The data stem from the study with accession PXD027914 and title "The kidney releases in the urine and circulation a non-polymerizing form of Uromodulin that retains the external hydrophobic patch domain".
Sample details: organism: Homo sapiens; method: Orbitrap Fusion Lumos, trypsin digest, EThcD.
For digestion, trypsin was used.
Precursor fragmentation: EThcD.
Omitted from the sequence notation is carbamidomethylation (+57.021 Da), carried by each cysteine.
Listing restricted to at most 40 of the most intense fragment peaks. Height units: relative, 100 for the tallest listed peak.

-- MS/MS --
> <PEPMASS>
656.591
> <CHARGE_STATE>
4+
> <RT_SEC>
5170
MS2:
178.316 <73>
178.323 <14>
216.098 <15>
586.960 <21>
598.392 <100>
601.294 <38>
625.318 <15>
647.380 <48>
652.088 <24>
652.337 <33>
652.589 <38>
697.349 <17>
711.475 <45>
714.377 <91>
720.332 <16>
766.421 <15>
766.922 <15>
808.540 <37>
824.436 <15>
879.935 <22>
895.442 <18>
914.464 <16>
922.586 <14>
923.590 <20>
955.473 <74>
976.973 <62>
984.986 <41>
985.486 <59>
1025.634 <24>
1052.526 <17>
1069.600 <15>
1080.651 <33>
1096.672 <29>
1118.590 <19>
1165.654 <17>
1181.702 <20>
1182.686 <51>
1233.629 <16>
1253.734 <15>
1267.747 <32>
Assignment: ANGENGALLGAPIAHKDLFCTQGIR
Confidence: about even
Identified fragments: 1118.590 = z21++, 914.464 = c10, 766.421 = c16++, 1233.629 = c24++, 652.088 = prec-H2O++++, 652.337 = prec-NH3++++, 652.589 = prec-NH3++++ iso1, 766.922 = c16++ iso1